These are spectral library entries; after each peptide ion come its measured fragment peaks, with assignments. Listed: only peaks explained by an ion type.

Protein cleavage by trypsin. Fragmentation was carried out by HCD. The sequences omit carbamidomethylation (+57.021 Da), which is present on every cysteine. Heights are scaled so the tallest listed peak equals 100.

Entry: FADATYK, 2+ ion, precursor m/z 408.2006
• 147.112[46] <y1>
• 173.092[5] <AT internal>
• 187.071[14] <AD internal>
• 191.117[84] <a2>
• 219.112[28] <b2>
• 258.108[4] <ADA internal>
• 270.108[23] <DAT-H2O internal>
• 288.117[21] <DAT internal>
• 292.165[5] <y2-H2O>
• 310.175[74] <y2>
• 359.156[13] <ADAT internal>
• 411.223[24] <y3>
• 464.249[4] <y4-H2O>
• 482.260[39] <y4>
• 579.281[4] <y5-H2O>
• 580.264[4] <y5-NH3>
• 597.286[84] <y5>
• 668.321[100] <y6>
P(correct): 99%

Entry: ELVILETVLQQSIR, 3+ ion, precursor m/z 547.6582
• 173.129[6] <TV-CO internal>
• 175.119[12] <y1>
• 199.181[6] <IL-CO internal>
• 201.123[5] <TV internal>
• 215.139[37] <a2>
• 227.175[7] <IL internal>
• 231.096[5] <ET internal>
• 242.149[8] <LQ internal>
• 243.135[32] <b2>
• 307.174[7] <y5-H2O 2+>
• 342.203[7] <b3>
• 375.234[27] <y3>
• 437.272[7] <b4-H2O>
• 455.285[8] <b4>
• 503.295[52] <y4>
• 568.372[11] <b5>
• 614.325[12] <y5-NH3>
• 631.355[82] <y5>
• 744.434[100] <y6>
• 843.500[10] <y7>
• 944.550[30] <y8>
P(correct): 99%